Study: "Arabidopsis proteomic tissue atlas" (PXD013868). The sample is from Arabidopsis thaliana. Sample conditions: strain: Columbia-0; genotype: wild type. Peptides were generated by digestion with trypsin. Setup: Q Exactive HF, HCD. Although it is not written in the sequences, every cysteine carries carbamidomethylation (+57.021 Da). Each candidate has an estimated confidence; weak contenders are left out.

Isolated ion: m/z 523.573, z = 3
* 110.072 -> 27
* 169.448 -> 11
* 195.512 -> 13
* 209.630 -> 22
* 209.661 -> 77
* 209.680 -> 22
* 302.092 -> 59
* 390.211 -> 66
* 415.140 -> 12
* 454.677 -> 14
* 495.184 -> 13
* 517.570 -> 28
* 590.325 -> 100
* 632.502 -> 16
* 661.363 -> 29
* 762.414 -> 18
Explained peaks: 390.211: y4, 590.325: y6 +SI, 661.363: y7 +A, 762.414: y8 +T, 454.677: b9++, 517.570: prec-H2O+++, 110.072: imm. H
Rank 1: DSDGHGTHTASISAGR
Conf.: 90%
Also possible: none in contention
Modifications: none | Explained intensity: 53% | Bonds covered: 4 of 15 | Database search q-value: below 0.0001